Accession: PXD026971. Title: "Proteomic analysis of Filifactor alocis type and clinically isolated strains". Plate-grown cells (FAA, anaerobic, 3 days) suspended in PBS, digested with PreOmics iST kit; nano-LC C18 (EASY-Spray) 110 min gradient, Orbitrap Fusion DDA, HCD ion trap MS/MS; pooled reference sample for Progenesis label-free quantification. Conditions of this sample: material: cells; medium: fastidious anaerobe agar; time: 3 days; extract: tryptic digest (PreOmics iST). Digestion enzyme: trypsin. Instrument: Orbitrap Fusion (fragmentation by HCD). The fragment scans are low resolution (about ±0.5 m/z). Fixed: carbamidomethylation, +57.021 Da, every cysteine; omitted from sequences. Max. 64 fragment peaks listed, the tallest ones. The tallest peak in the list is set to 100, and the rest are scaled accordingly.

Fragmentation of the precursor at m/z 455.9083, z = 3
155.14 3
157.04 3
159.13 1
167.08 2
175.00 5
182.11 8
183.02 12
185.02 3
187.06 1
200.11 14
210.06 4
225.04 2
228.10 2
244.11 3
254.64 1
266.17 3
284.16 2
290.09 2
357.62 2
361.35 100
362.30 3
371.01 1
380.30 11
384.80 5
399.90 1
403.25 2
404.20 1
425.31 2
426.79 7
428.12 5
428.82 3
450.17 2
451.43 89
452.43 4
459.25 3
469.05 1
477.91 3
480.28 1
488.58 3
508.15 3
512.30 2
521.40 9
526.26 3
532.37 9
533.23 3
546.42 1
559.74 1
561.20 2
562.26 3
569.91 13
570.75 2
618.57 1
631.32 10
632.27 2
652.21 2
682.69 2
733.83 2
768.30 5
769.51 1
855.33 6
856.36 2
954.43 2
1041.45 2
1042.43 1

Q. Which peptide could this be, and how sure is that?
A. {"QVPSVSHVEIDR": 0.99}

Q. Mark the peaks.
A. 157.04 [y1-H2O] | 175.00 [y1] | 200.11 [a2] | 210.06 [b2-H2O] | 228.10 [b2] | 380.30 [y10+++] | 384.80 [y6++] | 428.12 [y7++] | 477.91 [y8++] | 521.40 [y9++] | 532.37 [y4] | 533.23 [y4 iso1] | 569.91 [y10++] | 631.32 [y5] | 632.27 [y5 iso1] | 768.30 [y6] | 855.33 [y7] | 856.36 [y7 iso1] | 954.43 [y8] | 1041.45 [y9] | 1042.43 [y9 iso1]

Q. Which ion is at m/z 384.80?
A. The m/z 384.80 peak is y6++, meaning the last 6 residues (HVEIDR), charge 2+.

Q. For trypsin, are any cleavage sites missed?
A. No.